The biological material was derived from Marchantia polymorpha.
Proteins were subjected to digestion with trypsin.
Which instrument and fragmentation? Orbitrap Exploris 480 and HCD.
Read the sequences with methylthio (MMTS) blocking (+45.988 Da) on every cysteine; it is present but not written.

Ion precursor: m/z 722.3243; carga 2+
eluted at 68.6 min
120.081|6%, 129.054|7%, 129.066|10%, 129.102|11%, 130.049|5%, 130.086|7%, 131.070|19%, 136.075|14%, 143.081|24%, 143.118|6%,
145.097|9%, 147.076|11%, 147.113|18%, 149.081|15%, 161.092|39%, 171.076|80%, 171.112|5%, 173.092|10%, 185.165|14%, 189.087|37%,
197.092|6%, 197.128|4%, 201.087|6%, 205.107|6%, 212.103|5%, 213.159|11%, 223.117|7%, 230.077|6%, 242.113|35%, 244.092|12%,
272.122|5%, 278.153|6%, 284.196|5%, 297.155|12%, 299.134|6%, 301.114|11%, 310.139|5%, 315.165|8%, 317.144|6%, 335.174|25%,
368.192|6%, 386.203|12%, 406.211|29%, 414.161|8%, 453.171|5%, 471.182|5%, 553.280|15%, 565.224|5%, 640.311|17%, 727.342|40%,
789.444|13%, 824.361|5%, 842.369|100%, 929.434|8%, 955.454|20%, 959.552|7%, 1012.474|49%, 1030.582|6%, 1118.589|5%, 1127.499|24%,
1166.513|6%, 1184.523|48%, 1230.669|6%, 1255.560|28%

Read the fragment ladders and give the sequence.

The precursor at m/z 722.3243 with charge 2+ has a neutral mass of 1442.634 Da.

Take water plus a proton (19.018) as the start and read the y series from the C-terminus:
y1 147.113: +128.095 = K
y2 278.153: +131.040 = M
y3 335.174: +57.021 = G
y4 406.211: +71.037 = A
y5 553.280: +147.069 = F
y6 640.311: +87.031 = S
y7 727.342: +87.031 = S
y8 842.369: +115.027 = D
y9 955.454: +113.085 = L/I
y10 1012.474: +57.020 = G
y11 1127.499: +115.025 = D
y12 1184.523: +57.024 = G
y13 1255.560: +71.037 = A
From the last y ion up to MH+: 188.08 = a gap that may be G + M, or S + T (this step gives no order)

Reading the b ions from the N-terminus, with a proton (1.007) as the start:
b2 189.087: +188.080 = a gap that may be G + M, or S + T (this step gives no order)
b 317.144: +128.057 = a gap that may be Q, or A + G (this step gives no order)

Putting the steps together: <gap 188.080>AGDGLDSSFAGMK. This is not a full sequence. Any L could be I.

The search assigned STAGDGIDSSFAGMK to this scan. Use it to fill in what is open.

- ST: calculated 188.080, observed 188.080
Whole peptide: calculated 1442.635 Da, measured 1442.634.

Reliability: 0.99
Peak labels: imm F = 120.081, internal-AG = 129.066, y1-H2O = 129.102, y1-NH3 = 130.086, internal-GI-CO = 143.118, internal-TA-CO = 145.097, y1 = 147.113, a2 = 161.092, b2-H2O = 171.076, internal-GI = 171.112, internal-TA = 173.092, b2 = 189.087, internal-GDG = 230.077, b3-H2O = 242.113, internal-AGD = 244.092, y2 = 278.153, b4-H2O = 299.134, internal-AGDG = 301.114, b4 = 317.144, y3 = 335.174, y4 = 406.211, b5-H2O = 414.161, b6-H2O = 471.182, y5 = 553.280, y6 = 640.311, y7 = 727.342, y8-H2O = 824.361, y8 = 842.369, y9 = 955.454, y10 = 1012.474, y11 = 1127.499, y12 = 1184.523, y13 = 1255.560